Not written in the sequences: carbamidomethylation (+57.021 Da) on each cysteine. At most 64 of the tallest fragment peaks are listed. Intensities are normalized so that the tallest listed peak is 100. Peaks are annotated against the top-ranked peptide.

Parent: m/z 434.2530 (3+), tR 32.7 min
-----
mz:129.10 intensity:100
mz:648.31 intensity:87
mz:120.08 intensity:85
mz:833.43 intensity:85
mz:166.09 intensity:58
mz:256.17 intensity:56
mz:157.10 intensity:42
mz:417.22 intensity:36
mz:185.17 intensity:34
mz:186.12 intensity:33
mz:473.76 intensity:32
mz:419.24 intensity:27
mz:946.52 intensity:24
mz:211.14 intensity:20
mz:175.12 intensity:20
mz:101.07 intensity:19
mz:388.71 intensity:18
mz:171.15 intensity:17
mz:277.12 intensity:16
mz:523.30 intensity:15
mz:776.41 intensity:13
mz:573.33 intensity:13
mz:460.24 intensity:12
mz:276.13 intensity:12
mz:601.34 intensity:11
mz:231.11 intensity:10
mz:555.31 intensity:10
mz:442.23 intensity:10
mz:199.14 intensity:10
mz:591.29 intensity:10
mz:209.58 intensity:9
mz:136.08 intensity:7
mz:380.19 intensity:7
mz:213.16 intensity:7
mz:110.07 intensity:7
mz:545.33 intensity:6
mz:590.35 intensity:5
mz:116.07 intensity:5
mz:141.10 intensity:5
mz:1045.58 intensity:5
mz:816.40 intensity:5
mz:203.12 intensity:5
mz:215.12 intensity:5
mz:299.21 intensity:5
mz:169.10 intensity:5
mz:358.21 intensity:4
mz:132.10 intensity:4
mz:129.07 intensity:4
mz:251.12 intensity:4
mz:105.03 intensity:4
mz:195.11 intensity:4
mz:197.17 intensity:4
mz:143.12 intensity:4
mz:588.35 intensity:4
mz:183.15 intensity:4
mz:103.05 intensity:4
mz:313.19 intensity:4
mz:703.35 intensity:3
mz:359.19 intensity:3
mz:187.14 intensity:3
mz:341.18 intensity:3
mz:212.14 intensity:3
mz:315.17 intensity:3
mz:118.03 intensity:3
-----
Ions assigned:
m/z 175.12: y1 +R
m/z 419.24: y3 +ML
m/z 591.29: y5 +GD
m/z 648.31: y6 +G
m/z 776.41: y7 +K
m/z 388.71: y7^2+
m/z 833.43: y8 +G
m/z 417.22: y8^2+
m/z 946.52: y9 +I
m/z 473.76: y9^2+
m/z 1045.58: y10 +V
m/z 523.30: y10^2+
m/z 601.34: y12^2+ +GV
m/z 157.10: b2 +VG
m/z 256.17: b3 +V
m/z 380.19: y7-17^2+
m/z 816.40: y8-17
m/z 129.10: a2
m/z 171.15: int(VV-28)
m/z 185.17: int(VI-28)
m/z 186.12: int(GK)
m/z 199.14: int(VV)
m/z 213.16: int(VI)
m/z 299.21: int(IGK)
Best match: VGVVIGKGGDMLR
Certainty: 99%
Other contenders: -
Modifications: none
Molecular formula: C56H101N17O16S
Monoisotopic mass: 1299.7333 Da
Precursor mass error: +3.0 ppm
Cleavages seen: 10 of 12
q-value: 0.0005
Peptide ends: one end was not made by the enzyme
Order not shown by the fragments: G9-D10, M11-L12

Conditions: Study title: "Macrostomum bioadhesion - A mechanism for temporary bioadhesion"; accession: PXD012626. The biological source of the sample is Macrostomum lignano. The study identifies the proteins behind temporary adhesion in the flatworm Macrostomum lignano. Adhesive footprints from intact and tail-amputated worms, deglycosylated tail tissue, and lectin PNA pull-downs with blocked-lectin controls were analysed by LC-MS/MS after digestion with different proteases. The sample: strain: DV1; material: tail tissue; extract: deglycosylated. The peptides come from proteins digested with Lys-N. The mass spectrometer used was Q Exactive, with HCD as the fragmentation method.